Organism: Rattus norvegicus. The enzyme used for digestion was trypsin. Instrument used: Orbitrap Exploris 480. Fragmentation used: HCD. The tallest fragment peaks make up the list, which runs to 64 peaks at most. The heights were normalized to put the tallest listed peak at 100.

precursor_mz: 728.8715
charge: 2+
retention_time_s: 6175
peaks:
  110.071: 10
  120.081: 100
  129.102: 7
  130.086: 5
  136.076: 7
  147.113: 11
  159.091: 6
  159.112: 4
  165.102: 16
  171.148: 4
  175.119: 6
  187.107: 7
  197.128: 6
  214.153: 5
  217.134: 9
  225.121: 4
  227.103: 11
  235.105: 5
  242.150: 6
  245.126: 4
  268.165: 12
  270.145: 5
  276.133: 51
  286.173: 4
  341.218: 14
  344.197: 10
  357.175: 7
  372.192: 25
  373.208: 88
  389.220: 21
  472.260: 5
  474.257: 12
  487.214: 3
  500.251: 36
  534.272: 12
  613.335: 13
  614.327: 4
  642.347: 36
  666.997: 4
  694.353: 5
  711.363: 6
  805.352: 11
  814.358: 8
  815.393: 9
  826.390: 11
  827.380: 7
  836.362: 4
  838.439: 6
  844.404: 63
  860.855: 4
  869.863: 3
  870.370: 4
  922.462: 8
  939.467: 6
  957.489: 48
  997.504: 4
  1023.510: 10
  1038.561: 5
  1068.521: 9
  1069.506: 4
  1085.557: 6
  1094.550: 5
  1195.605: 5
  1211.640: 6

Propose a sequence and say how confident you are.
(pyro)-QLFQLDSPATPEK [confident, 99%]

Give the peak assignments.
120.08 imm. F, 129.10 y1-H2O, 130.09 y1-NH3, 147.11 y1, 197.13 a2, 214.15 int. QL-CO, 225.12 b2, 227.10 int. PE, 242.15 int. QL, 270.15 int. PAT, 276.13 int. FQ, 344.20 a3, 357.18 int. QLD, 372.19 b3, 373.21 y3, 389.22 int. LFQ, 474.26 y4, 500.25 b4, 534.27 y10-H2O^2+, 613.34 b5, 642.35 y6, 711.36 y7-H2O, 815.39 b7, 826.39 y8-H2O, 827.38 y8-NH3, 844.40 y8, 957.49 y9, 1068.52 y10-NH3, 1085.56 y10

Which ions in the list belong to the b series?
b2, b3, b4, b5 and b7.

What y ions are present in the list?
y1, y3, y4, y6, y8, y9 and y10.